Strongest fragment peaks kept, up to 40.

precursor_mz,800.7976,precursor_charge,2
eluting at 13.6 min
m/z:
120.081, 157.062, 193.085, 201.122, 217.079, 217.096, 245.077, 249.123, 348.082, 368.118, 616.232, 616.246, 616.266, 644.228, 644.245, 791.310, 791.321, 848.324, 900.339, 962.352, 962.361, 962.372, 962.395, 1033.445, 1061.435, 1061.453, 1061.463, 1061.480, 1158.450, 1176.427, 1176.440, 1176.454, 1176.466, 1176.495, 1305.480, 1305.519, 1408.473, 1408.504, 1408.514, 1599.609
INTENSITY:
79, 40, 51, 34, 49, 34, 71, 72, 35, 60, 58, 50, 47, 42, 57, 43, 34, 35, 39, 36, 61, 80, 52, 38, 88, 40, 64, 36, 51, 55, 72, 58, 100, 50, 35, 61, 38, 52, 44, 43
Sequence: FEDDHFGNVDECSS
Conf.: 0.99
Also possible: nothing close
Modifications: none | Monoisotopic mass: 1599.5784 Da | Protein: Lysosome-associated membrane glycoprotein 3 (LAMP3, Q9UQV4) | Residues: 365-378 | Organism: Homo sapiens | Observed mass: 1599.581 Da | Order not shown by the fragments: F1-H5
Interpreted peaks: 120.081 = imm F | 193.085 = y2 | 249.123 = a2 | 368.118 = int(DDH) | 644.228 = b5 | 644.245 = b11-H2O++ | 791.310 = b6 | 848.324 = b7 | 962.361 = b8 | 1033.445 = a9 | 1061.435 = b9 | 1158.450 = b10-H2O | 1176.454 = b10 | 1305.519 = b11 | 1408.514 = b12

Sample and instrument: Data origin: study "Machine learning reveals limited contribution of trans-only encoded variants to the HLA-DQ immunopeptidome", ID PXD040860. Derived from Homo sapiens. Sample conditions: run type: fraction series; strain: IHW09090; material: HLA-homozygous B lymphoblastoid cells; medium: RPMI with 15% fetal bovine serum and sodium pyruvate; extract: HLA-DQ-bound peptides (SPVL3 antibody affinity eluate); fraction: RP-HPLC fraction 19. Proteolytic digestion was not part of the sample preparation. Data were collected on TripleTOF 5600.